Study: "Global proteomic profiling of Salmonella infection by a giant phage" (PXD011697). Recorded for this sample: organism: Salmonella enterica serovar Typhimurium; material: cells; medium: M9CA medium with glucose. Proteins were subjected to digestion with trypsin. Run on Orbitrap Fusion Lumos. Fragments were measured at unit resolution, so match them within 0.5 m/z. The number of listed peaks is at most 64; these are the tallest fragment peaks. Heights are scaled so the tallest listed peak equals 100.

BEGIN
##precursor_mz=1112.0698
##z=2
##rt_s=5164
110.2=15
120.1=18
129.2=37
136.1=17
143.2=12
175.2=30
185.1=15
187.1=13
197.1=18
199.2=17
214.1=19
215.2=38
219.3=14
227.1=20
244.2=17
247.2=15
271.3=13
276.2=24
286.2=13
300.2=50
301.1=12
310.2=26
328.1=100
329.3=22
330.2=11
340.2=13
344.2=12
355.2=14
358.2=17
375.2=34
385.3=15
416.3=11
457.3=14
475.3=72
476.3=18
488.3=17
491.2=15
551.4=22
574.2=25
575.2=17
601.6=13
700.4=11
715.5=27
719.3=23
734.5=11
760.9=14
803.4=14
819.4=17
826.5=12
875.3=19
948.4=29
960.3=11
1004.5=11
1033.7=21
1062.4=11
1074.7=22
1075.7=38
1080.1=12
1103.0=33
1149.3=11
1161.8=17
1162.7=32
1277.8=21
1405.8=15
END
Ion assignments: 175.2 y1 +R, 276.2 y2 +T, 375.2 y3 +V, 488.3 y4 +I, 715.5 y6 +NL, 1074.7 y9 +PYV, 1161.8 y10 +S, 1004.5 y17 2+, 476.3 b4, 819.4 b7 +VED, 1103.0 p-H2O 2+, 120.1 immonium F, 136.1 immonium Y
Top candidate: [+43.0058]-DGIFVEDKDSPYVNLIVTR
Posterior probability: 0.60
Measured neutral mass: 2222.125 Da